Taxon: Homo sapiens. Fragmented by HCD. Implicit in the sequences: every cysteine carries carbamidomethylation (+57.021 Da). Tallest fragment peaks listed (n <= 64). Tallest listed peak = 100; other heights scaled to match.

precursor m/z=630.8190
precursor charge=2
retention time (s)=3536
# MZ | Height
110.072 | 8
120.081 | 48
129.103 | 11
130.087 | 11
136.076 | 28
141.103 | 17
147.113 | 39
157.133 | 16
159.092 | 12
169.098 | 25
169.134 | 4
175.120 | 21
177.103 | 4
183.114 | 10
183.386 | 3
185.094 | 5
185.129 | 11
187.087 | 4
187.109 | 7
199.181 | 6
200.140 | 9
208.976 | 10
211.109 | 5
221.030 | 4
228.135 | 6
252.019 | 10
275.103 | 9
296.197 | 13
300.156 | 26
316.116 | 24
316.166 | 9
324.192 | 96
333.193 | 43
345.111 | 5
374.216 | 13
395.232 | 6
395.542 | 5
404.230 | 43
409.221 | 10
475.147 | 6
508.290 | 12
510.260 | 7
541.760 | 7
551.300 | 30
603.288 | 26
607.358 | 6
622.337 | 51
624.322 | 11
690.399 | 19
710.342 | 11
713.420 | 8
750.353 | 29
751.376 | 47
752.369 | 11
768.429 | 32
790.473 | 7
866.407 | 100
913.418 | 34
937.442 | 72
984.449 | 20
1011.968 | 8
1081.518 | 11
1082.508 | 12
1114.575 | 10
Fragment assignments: 147.113 (y1 +K), 333.193 (y2 +W), 404.230 (y3 +A), 551.300 (y4 +F), 622.337 (y5 +A), 751.376 (y6 +E), 866.407 (y7 +D), 937.442 (y8 +A), 211.109 (b2 +[Gln->pyro-Glu]-QV), 324.192 (b3 +L), 395.232 (b4 +A), 510.260 (b5 +D), 710.342 (b7 +EA), 129.103 (y1-H2O), 130.087 (y1-NH3), 316.166 (y2-NH3), 183.114 (a2), 296.197 (a3), 157.133 (internal LA-CO), 185.129 (internal LA), 300.156 (internal LAD), 316.116 (internal ADE), 120.081 (immonium F), 159.092 (immonium W)
Putative peptide: [Gln->pyro-Glu]-QVLADEAFAWK
Confidence: confident
PTMs: cyclisation to pyroglutamate on the N-terminus; Calculated mass: 1259.6186 Da; Precursor mass error: +3.8 ppm; Matched intensity: 61%; Cleavages seen: 9 of 10; Protein match: Carbohydrate sulfotransferase 15 (CHST15, Q7LFX5); Location: 549-559; Taxon: Homo sapiens